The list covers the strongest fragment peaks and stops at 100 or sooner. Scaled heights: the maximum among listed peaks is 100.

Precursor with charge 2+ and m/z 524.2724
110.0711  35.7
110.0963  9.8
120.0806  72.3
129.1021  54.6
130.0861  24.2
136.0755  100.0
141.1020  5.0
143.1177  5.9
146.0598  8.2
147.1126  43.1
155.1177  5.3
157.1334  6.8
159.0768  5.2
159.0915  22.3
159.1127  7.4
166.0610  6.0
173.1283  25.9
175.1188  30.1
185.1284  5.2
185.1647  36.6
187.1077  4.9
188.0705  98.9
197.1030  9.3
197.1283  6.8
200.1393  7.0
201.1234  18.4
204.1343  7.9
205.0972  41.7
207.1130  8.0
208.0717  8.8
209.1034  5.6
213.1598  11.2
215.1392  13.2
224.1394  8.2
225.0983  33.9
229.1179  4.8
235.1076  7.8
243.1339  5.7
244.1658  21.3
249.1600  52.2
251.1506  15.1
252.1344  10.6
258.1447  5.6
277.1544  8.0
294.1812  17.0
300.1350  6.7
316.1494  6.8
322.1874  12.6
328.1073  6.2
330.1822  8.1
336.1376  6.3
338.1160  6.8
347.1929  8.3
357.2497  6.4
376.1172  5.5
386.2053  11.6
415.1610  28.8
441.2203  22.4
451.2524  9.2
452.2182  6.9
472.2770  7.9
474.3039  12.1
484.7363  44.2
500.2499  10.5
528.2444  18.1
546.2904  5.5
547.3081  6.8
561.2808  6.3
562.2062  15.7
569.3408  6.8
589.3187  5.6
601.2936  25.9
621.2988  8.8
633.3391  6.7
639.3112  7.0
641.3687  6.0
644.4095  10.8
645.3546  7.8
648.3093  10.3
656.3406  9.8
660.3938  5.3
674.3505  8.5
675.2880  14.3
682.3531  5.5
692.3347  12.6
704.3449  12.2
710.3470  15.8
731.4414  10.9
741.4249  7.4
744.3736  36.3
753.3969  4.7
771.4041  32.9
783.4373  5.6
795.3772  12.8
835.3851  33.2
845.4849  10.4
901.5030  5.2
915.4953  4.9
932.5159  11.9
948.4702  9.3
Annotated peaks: 147.1126 [y1 +K], 347.1929 [y3 +AE], 589.3187 [y5 +EL], 704.3449 [y6 +D], 835.3851 [y7 +M], 948.4702 [y8 +L], 213.1598 [b2 +VL], 129.1021 [y1-H2O], 130.0861 [y1-NH3], 258.1447 [y2-H2O], 441.2203 [b4-H2O], 185.1647 [a2]
Putative IDs:
#1 VLMDELAEK 90%
Formula: C45H78N10O16S | Explained intensity: 17% | Bond coverage: 6 of 8 | Neutral mass: 1046.530 Da

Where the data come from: Cleaved with trypsin. The mass spectrometer used was Orbitrap Exploris 480, with HCD as the fragmentation method.